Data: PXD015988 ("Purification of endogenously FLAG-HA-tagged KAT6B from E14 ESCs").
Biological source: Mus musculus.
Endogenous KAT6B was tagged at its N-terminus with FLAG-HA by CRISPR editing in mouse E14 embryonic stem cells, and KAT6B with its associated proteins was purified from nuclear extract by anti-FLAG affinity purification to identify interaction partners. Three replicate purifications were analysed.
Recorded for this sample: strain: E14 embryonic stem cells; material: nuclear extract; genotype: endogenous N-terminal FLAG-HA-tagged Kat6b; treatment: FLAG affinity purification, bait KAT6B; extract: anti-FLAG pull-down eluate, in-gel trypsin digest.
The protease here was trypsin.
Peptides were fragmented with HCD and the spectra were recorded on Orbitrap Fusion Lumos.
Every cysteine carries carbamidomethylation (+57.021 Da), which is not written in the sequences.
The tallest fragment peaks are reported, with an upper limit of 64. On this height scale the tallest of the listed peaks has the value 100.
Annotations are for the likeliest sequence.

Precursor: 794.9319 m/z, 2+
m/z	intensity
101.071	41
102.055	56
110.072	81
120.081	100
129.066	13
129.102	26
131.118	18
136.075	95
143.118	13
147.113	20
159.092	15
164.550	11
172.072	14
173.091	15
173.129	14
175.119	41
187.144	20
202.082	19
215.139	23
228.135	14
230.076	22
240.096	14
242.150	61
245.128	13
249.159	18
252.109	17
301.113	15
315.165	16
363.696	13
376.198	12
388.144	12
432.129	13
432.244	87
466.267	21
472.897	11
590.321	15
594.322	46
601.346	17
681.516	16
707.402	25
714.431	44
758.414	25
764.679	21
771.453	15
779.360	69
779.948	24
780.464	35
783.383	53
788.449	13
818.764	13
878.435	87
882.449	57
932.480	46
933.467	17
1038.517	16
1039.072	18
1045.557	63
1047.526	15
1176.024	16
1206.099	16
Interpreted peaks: 147.113 (y1 +K); 432.244 (y4 +PST); 783.383 (y7 +TSY); 882.449 (y8 +V); 466.267 (b4); 594.322 (b5 +Q); 707.402 (b6 +L); 129.102 (y1-H2O); 101.071 (imm Q); 136.075 (imm Y)
Top candidate: (-17.03)-QLLQQLVTSYPSTK
Estimated confidence: strong, 90%
Alternative assignments: none close
Elemental formula: C72H117N17O23; Monoisotopic mass: 1587.8508 Da; Share of listed intensity explained: 27%; Bonds covered: 6 of 13; From protein: Integrator complex subunit 7 (Ints7, Q7TQK1); Location: 216-229; Species: Mus musculus; Stretches of unproven order: Q1-Q4, T8-Y10, P11-T13